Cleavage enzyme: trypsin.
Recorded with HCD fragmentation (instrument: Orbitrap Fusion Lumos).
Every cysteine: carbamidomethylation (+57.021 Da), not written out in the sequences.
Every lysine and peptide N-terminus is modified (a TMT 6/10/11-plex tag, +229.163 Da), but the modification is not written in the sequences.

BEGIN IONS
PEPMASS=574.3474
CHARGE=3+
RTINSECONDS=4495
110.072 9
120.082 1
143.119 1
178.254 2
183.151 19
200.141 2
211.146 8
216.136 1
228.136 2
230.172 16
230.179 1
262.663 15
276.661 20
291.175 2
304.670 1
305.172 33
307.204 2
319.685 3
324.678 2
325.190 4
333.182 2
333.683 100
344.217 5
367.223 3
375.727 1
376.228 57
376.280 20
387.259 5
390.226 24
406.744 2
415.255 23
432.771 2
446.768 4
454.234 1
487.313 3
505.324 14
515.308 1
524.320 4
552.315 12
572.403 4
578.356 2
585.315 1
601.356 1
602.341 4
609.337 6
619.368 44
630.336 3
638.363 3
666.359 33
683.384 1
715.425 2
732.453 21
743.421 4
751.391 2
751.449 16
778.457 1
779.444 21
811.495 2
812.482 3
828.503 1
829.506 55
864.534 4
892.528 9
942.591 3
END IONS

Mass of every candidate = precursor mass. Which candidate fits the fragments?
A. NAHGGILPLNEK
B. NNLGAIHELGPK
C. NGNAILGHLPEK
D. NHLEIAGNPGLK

The answer is A. b and y ions that find a matching peak: 18 for A, 3 for B, 4 for C and 2 for D.

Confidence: very high
Labelled peaks: 376.28 y1; 505.32 y2; 619.37 y3; 732.45 y4; 829.51 y5; 942.59 y6; 344.22 b1; 415.26 b2; 552.32 b3; 276.66 b3^2+; 609.34 b4; 305.17 b4^2+; 666.36 b5; 333.68 b5^2+; 779.44 b6; 390.23 b6^2+; 892.53 b7; 446.77 b7^2+; 487.31 y2-H2O; 601.36 y3-H2O; 602.34 y3-NH3; 715.43 y4-NH3; 811.50 y5-H2O; 812.48 y5-NH3; 406.74 y5-NH3^2+; 324.68 b5-H2O^2+; 387.26 a2; 524.32 a3; 638.36 a5; 751.45 a6; 864.53 a7; 183.15 int LP-CO; 200.14 int LN-CO; 211.15 int LP; 228.14 int LN; 325.19 int PLN; 454.23 int PLNE; 110.07 immonium H; 230.17 intact tag